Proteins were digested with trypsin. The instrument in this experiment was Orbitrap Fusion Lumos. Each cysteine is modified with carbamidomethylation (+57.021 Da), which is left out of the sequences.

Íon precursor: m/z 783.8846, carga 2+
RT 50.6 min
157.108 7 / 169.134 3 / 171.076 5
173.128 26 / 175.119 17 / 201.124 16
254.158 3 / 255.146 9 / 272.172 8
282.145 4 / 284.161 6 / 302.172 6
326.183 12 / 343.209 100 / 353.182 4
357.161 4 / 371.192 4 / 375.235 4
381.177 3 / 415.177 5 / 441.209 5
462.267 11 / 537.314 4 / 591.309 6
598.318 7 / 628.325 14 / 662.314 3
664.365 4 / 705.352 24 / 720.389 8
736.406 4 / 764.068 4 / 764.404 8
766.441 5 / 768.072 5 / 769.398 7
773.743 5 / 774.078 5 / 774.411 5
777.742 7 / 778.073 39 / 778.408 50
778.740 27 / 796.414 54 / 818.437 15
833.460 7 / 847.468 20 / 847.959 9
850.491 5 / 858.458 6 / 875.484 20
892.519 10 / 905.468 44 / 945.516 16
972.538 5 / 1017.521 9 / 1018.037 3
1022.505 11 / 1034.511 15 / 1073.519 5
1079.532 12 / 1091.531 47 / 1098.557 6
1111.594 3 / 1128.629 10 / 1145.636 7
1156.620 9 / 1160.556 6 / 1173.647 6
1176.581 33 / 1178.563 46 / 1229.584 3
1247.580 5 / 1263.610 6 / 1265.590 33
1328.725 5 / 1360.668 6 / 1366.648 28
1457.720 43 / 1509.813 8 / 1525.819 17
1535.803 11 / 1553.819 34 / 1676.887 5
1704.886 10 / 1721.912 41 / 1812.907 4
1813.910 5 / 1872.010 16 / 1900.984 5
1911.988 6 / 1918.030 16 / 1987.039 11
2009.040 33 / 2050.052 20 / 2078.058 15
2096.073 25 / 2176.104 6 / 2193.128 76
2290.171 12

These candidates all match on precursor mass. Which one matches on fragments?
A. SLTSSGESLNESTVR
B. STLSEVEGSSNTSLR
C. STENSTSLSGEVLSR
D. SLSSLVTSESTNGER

The answer is SLTSSGESLNESTVR, option A.

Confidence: 0.99
Annotated peaks:
  157.108 y(1)-H2O
  173.128 a(2)
  175.119 y(1)
  201.124 b(2)
  284.161 b(3)-H2O
  302.172 b(3)
  371.192 b(4)-H2O
  375.235 y(3)
  462.267 y(4)
  591.309 y(5)
  705.352 y(6)
  818.437 y(7)
  905.468 y(8)
  1034.511 y(9)
  1073.519 y(10)-H2O
  1091.531 y(10)
  1160.556 y(11)-H2O
  1178.563 y(11)
  1247.580 y(12)-H2O
  1265.590 y(12)
  1366.648 y(13)